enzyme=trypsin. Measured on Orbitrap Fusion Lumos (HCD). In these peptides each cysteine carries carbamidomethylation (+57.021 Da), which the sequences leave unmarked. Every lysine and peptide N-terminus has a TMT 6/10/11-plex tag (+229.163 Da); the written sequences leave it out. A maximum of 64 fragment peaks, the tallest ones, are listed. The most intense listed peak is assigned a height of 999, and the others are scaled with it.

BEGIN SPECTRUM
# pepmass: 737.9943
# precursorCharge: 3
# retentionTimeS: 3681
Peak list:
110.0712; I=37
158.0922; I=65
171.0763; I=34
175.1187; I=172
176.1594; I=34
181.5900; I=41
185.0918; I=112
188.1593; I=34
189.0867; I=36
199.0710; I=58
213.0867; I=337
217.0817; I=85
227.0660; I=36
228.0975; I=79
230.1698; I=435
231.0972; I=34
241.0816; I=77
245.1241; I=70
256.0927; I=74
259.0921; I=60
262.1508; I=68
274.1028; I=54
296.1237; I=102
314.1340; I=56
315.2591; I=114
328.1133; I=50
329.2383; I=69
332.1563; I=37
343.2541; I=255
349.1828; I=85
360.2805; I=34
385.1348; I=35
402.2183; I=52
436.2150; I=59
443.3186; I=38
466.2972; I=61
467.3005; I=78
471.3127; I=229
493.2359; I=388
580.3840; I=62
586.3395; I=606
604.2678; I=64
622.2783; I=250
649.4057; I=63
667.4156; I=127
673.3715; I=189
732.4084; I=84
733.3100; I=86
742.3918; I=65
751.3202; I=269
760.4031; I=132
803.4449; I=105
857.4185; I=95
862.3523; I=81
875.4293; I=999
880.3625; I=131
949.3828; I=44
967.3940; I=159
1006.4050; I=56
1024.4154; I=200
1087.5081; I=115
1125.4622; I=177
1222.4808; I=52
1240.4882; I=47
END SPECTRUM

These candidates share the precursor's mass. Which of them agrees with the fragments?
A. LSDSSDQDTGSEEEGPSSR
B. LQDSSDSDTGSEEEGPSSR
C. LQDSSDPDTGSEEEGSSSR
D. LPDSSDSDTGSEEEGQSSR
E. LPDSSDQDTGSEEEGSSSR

(C)

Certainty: secure
Fragment matches: [(175.1187, "y1"), (262.1508, "y2"), (349.1828, "y3"), (436.2150, "y4"), (493.2359, "y5"), (622.2783, "y6"), (751.3202, "y7"), (880.3625, "y8"), (967.3940, "y9"), (1024.4154, "y10"), (1125.4622, "y11"), (1240.4882, "y12"), (343.2541, "b1"), (471.3127, "b2"), (586.3395, "b3"), (673.3715, "b4"), (760.4031, "b5"), (875.4293, "b6"), (1087.5081, "b8"), (158.0922, "y1-NH3"), (245.1241, "y2-NH3"), (332.1563, "y3-NH3"), (604.2678, "y6-H2O"), (733.3100, "y7-H2O"), (862.3523, "y8-H2O"), (949.3828, "y9-H2O"), (1006.4050, "y10-H2O"), (1222.4808, "y12-H2O"), (742.3918, "b5-H2O"), (857.4185, "b6-H2O"), (315.2591, "a1"), (443.3186, "a2"), (732.4084, "a5"), (185.0918, "int DP-CO"), (189.0867, "int DT-CO"), (199.0710, "int DT-H2O"), (213.0867, "int DP"), (217.0817, "int DT"), (231.0972, "int EE-CO"), (241.0816, "int EE-H2O"), (256.0927, "int DTG-H2O"), (259.0921, "int EE"), (274.1028, "int DTG"), (296.1237, "int PDT-H2O"), (314.1340, "int PDT"), (328.1133, "int DPD"), (230.1698, "whole tag")]